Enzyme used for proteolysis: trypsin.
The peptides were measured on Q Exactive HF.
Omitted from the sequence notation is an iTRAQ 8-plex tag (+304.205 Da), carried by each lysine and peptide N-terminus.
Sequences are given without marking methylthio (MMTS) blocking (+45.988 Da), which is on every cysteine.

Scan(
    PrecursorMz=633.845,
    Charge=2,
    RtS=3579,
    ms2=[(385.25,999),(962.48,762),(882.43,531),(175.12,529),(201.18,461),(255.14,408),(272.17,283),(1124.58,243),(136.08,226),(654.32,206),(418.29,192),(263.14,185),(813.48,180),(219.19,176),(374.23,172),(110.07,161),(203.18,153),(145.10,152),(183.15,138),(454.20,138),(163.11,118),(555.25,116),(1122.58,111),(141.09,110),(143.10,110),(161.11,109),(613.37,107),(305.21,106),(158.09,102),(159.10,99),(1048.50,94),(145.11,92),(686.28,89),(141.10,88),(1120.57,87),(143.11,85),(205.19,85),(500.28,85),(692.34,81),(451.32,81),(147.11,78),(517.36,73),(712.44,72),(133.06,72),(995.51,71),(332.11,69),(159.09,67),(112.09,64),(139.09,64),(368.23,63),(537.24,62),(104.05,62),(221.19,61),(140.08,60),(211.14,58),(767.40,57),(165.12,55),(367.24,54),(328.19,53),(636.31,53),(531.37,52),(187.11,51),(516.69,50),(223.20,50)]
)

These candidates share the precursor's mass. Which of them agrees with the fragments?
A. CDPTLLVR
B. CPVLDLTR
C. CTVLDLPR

Which one? C, CTVLDLPR.

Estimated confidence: very high, 99%
What each peak is: 112.09 -> R-NH3 immonium, 158.09 -> y1-NH3, 175.12 -> y1, 183.15 -> int. LP-CO, 211.14 -> int. LP, 255.14 -> y2-NH3, 272.17 -> y2, 305.21 -> tag ion, 328.19 -> int. VLD, 367.24 -> y3-H2O, 368.23 -> y3-NH3, 385.25 -> y3, 454.20 -> b1, 500.28 -> y4, 537.24 -> b2-H2O, 555.25 -> b2, 613.37 -> y5, 636.31 -> b3-H2O, 654.32 -> b3, 712.44 -> y6, 767.40 -> b4, 813.48 -> y7, 882.43 -> b5, 995.51 -> b6